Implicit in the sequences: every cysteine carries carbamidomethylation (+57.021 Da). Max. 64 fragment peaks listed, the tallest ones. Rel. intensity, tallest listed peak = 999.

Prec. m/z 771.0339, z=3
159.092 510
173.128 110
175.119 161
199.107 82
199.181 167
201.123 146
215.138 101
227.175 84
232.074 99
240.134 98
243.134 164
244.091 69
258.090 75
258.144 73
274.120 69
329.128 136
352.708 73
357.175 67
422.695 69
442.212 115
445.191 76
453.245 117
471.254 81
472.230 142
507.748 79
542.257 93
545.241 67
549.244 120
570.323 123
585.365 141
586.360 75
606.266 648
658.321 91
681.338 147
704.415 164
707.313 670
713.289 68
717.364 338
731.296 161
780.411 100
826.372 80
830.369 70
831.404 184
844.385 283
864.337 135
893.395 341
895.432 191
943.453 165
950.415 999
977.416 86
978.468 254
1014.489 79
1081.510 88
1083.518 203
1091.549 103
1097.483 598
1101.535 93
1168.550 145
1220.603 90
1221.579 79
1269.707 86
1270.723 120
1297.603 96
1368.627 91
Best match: LSDSPCALVASLFGWTGNMER
Probability: 0.99
Modifications: only the fixed ones; Elemental formula: C100H155N27O32S2; Theoretical neutral mass: 2310.0773 Da; Precursor error: +1.1 ppm; Share of listed intensity explained: 59%; Protein match: Heat shock protein 83 (PSYICH_LOCUS3744, A0A9P0CMD7); Taxon: Psylliodes chrysocephalus; Residues whose order the peaks leave open: L1-S2, D3-A7, N18-E20
Fragment assignments: 175.12 [y1] | 549.24 [y4] | 606.27 [y5] | 707.31 [y6] | 893.40 [y7] | 950.42 [y8] | 1097.48 [y9] | 1297.60 [y11] | 1368.63 [y12] | 201.12 [b2] | 731.30 [b7] | 844.39 [b8] | 943.45 [b9] | 1014.49 [b10] | 1101.54 [b11] | 713.29 [b7-H2O] | 826.37 [b8-H2O] | 1083.52 [b11-H2O] | 173.13 [a2] | 232.07 [int. CA] | 240.13 [int. VAS-H2O] | 258.09 [int. PC] | 258.14 [int. VAS] | 329.13 [int. PCA] | 442.21 [int. PCAL] | 159.09 [immonium W]

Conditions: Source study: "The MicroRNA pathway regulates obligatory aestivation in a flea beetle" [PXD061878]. Material from Psylliodes chrysocephalus was analysed. The sample: material: whole body, adult females (pool of 4). Proteins were digested with trypsin. Acquisition: HCD on Q Exactive.